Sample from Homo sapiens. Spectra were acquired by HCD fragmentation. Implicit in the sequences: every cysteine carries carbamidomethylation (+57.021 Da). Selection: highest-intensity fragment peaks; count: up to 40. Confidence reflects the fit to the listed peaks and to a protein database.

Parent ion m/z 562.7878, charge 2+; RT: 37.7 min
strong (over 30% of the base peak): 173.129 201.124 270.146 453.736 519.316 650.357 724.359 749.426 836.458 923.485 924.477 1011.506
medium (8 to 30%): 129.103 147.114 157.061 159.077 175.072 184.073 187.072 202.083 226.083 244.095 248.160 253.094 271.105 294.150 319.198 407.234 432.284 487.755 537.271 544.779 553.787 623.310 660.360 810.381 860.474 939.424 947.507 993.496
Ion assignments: 147.114 = y1, 248.160 = y2, 319.198 = y3, 432.284 = y4, 519.316 = y5, 650.357 = y6, 749.426 = y7, 836.458 = y8, 923.485 = y9, 202.083 = b3, 129.103 = y1-H2O, 453.736 = y9-NH3 2+, 993.496 = y10-NH3, 184.073 = b3-H2O, 271.105 = b4-H2O, 553.787 = precursor-H2O 2+, 157.061 = internal SS-H2O, 173.129 = internal SL-CO, 175.072 = internal SS, 201.124 = internal SL
Peptide call: GGSSSVMSLATK, probability 99%
PTMs: none
Matched intensity: 58%
Bond coverage: 9 of 11
Source protein: HAUS augmin-like complex subunit 7 (HAUS7, Q99871)